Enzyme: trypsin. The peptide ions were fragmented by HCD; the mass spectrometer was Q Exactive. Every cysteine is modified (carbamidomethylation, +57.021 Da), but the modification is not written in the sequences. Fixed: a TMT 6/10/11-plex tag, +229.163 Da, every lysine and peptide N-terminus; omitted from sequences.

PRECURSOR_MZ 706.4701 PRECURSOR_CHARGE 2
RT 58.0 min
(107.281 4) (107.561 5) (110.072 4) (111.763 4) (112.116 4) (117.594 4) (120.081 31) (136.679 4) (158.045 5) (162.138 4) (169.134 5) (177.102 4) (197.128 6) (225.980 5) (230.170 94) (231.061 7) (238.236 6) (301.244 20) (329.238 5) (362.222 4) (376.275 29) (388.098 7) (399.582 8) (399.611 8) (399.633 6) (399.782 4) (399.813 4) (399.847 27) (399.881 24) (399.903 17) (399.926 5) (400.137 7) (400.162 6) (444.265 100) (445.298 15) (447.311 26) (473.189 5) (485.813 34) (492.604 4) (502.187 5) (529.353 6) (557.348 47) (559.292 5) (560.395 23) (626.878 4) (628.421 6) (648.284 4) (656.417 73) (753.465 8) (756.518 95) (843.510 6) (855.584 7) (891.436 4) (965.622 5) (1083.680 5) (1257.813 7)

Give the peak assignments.
376.275 y1+ +K | 447.311 y2+ +A | 560.395 y3+ +I | 756.518 y5+ +PV | 855.584 y6+ +V | 329.238 b1+ +V | 444.265 b2+ +N[Deamidated] | 557.348 b3+ +I | 656.417 b4+ +V | 753.465 b5+ +P | 965.622 b7+ +VI | 301.244 a1+ | 529.353 a3+ | 628.421 a4+ | 169.134 int VP-CO | 197.128 int VP | 230.170 tag ion

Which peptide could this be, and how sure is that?
* VN[Deamidated]IVPVIAK | 99%

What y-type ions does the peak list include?
y1, y2, y3, y5 and y6.

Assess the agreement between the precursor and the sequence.
The m/z should be 706.4681 in theory, so the error is +2.9 ppm.

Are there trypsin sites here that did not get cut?
Missed sites: 0.